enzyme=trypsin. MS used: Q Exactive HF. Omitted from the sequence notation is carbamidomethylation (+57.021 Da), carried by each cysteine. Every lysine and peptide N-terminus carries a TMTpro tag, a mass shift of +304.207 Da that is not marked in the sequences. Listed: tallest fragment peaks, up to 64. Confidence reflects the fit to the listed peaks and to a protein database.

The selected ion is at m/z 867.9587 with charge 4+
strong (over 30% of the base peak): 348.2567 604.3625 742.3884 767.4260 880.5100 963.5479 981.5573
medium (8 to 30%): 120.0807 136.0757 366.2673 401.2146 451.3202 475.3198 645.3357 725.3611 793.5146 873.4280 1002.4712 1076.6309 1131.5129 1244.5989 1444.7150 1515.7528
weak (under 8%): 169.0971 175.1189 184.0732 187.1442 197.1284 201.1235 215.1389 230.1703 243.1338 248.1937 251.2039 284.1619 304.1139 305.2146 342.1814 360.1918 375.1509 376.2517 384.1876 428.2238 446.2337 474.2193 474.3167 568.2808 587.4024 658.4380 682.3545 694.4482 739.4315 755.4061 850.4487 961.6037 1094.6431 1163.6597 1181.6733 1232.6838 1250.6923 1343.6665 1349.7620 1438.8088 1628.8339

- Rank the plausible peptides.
  AVEYLTLSSVASTDVLATVLEEMPPFPER
P(correct): 99%
Runners-up: n/a

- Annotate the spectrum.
  120.0807 imm. F, 136.0757 imm. Y, 175.1189 y1, 187.1442 internal LT-CO, 197.1284 internal LT-H2O, 201.1235 internal LS, 215.1389 internal LT, 243.1338 internal LE, 304.1139 internal STD, 305.2146 intact tag, 342.1814 internal PPF, 348.2567 a1, 375.1509 internal ASTD, 376.2517 b1, 384.1876 y3-NH3, 401.2146 y3, 475.3198 b2, 568.2808 internal PPFPE, 604.3625 b3, 645.3357 y5, 725.3611 y6-NH3, 739.4315 a4, 742.3884 y6, 767.4260 b4, 873.4280 y7, 880.5100 b5, 963.5479 b6-H2O, 981.5573 b6, 1002.4712 y8, 1076.6309 b7-H2O, 1094.6431 b7, 1131.5129 y9, 1163.6597 b8-H2O, 1181.6733 b8, 1244.5989 y10, 1250.6923 b9-H2O, 1343.6665 y11, 1349.7620 b10-H2O, 1438.8088 b11, 1444.7150 y12, 1515.7528 y13, 1628.8339 y14

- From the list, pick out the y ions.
  y1, y3, y5, y6, y7, y8, y9, y10, y11, y12, y13 and y14.

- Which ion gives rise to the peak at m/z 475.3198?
  The annotation at m/z 475.3198 is b2, which stands for the first 2 residues (AV), charge 1+.